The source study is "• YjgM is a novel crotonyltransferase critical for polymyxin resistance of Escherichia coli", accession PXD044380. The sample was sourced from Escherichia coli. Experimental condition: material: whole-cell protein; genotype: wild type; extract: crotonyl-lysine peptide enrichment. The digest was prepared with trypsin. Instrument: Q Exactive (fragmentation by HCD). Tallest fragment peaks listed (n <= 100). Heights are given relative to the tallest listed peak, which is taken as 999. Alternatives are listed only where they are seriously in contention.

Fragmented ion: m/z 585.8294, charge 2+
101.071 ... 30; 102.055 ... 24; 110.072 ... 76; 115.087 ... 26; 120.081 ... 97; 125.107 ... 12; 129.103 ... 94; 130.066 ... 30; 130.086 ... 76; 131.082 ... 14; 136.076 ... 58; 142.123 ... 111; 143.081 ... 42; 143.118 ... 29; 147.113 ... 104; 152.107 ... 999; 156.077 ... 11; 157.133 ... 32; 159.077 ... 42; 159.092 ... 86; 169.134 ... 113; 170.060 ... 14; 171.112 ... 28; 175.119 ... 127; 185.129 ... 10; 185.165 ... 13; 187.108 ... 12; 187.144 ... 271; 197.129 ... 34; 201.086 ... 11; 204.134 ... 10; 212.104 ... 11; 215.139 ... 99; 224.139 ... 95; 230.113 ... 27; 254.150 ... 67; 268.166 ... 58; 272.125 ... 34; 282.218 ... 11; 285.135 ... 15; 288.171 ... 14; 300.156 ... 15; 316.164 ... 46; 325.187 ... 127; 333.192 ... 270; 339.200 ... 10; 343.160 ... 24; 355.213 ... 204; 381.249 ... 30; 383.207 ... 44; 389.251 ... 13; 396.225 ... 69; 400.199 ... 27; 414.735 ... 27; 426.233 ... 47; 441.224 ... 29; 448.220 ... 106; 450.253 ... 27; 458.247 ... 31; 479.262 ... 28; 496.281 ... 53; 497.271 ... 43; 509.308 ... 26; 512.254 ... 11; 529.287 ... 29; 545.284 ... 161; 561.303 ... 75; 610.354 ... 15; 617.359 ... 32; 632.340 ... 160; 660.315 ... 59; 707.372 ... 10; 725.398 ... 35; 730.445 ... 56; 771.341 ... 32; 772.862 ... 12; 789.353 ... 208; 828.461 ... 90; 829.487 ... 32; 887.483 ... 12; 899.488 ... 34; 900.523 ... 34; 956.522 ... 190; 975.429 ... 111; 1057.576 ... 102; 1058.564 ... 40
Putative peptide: ITGAK[Crotonyl]AIDWK
Est. probability: 99%
Modified residues: crotonylation on K5
Precursor error: -0.2 ppm
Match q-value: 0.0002
Source protein: Iron-sulfur cluster carrier protein (mrp, P0AF08)
Location: 77-86
Neutral mass: 1169.644 Da
Peak assignments: 147.113 y(1), 333.192 y(2), 448.220 y(3), 561.303 y(4), 632.340 y(5), 828.461 y(6), 414.735 y(6)++, 450.253 y(7)++, 956.522 y(8), 1057.576 y(9), 529.287 y(9)++, 215.139 b(2), 610.354 b(6), 129.103 y(1)-H2O, 130.086 y(1)-NH3, 316.164 y(2)-NH3, 197.129 b(2)-H2O, 254.150 b(3)-H2O, 325.187 b(4)-H2O, 187.144 a(2), 212.104 internal TGA-H2O, 230.113 internal TGA, 300.156 internal AID, 339.200 internal AK[Crotonyl]A, 381.249 internal K[Crotonyl]AI, 396.225 internal GAK[Crotonyl]A, 426.233 internal TGAK[Crotonyl], 159.092 imm(W)